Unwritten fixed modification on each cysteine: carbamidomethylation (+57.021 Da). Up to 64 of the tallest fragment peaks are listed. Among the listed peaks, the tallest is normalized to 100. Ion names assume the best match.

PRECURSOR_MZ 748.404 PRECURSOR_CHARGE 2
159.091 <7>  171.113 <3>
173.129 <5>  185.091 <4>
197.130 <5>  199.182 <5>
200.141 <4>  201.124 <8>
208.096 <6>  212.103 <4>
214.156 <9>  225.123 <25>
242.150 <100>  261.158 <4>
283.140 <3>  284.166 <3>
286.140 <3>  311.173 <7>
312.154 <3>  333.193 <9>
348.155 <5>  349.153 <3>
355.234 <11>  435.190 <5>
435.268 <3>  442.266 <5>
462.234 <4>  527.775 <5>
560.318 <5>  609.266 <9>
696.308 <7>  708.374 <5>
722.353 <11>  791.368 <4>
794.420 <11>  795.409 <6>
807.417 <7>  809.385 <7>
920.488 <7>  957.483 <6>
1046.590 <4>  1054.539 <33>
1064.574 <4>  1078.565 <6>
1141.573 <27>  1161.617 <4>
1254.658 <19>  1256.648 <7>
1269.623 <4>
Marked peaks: 242.150 [b(2)], 1054.539 [y(8)], 1141.573 [y(9)], 225.123 [b(2)-NH3], 1254.658 [y(10)], 355.234 [b(3)], 794.420 [y(6)], 722.353 [internal-PYSFNI], 333.193 [y(2)], 214.156 [a(2)], 609.266 [internal-PYSFN], 201.124 [internal-IS], 159.091 [imm(W)], 957.483 [y(7)], 527.775 [y(8) 2+], 560.318 [y(4)], 435.190 [internal-SPYS], 173.129 [internal-IS-CO], 348.155 [internal-SPY], 442.266 [b(4)], 462.234 [internal-SFNI], 185.091 [internal-SP], 349.153 [internal-SFN]
ID: LQISPYSFNIWK
Certainty: very high
Molecular formula: C73H106N16O18; Matched intensity: 72%; Bond coverage: 7 of 11; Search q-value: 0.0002

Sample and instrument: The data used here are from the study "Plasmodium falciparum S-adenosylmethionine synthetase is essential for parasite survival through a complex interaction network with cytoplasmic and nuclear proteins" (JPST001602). Conditions of this sample: organism: Plasmodium falciparum; strain: NF54; extract: streptavidin pull-down of biotinylated proteins; method: nanoLC-MS/MS Orbitrap Exploris 480 DDA positive mode. Digestion: trypsin. Ion dissociation was performed by HCD.